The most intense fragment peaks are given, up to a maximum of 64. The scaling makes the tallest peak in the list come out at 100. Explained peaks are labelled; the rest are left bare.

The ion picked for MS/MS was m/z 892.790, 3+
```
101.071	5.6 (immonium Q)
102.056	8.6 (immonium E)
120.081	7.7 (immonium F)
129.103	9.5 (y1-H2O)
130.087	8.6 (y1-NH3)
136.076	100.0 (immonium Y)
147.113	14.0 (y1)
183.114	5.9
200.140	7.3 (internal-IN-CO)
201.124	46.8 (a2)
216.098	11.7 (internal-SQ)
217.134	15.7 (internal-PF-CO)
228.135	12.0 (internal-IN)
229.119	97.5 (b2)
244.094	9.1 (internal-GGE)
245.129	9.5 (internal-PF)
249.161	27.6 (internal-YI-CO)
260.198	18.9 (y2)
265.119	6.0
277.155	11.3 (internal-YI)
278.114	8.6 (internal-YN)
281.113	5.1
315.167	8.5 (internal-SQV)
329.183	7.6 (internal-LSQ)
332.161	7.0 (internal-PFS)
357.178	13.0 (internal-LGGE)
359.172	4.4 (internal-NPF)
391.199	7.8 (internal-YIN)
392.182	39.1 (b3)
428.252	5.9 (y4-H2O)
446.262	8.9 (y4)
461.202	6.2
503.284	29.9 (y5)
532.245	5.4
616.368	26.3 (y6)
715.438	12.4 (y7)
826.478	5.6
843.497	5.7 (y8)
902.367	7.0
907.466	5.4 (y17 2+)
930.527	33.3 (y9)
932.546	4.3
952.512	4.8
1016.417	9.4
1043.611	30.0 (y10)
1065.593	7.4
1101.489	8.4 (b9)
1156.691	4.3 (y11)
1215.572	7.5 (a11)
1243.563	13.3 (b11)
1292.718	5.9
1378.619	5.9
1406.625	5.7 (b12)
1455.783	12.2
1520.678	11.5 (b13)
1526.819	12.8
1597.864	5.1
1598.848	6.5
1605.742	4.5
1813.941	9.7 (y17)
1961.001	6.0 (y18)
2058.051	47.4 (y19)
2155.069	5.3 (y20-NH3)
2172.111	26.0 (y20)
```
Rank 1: VEYINPFSEAAYNILSQVLGGEIK and a sodium ion in place of a proton (+21.982 Da), position not fixed by the fragments [probable]

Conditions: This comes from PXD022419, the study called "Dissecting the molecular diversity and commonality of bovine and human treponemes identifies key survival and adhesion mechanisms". The sample: material: cell pellet. The digesting enzyme was trypsin. The data come from Q Exactive.